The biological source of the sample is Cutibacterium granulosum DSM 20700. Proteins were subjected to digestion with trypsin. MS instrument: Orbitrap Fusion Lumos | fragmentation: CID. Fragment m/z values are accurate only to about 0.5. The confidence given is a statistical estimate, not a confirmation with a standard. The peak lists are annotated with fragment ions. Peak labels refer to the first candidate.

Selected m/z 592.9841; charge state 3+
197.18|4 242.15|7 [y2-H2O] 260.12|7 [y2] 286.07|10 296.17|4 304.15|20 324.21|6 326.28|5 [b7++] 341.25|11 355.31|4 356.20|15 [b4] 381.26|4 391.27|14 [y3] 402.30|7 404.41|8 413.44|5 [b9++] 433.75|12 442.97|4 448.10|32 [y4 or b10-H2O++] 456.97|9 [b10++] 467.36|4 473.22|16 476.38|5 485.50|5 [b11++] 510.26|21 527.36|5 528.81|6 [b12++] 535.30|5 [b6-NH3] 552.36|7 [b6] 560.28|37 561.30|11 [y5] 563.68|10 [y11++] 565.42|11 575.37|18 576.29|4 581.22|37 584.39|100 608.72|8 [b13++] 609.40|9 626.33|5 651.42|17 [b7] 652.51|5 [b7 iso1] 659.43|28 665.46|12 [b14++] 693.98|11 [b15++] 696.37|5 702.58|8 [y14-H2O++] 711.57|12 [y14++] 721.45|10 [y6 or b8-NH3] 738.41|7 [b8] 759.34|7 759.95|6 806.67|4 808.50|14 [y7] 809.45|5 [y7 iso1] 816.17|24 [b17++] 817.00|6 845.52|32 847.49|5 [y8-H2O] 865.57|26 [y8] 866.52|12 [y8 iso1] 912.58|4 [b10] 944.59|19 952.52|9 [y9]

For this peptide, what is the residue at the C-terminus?
K (lysine).

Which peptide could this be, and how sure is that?
GKGIPVVSSSGSC[Carbamidomethyl]IGMIK
Confidence in the match: high

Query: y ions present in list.
y2, y3, y5, y7, y8, y9, y11 and y14.

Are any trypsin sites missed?
Count: 1. Location: after K2.

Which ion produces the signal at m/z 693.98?
At m/z 693.98: b15++, corresponding to the first 15 residues (GKGIPVVSSSGSCIG), charge 2+.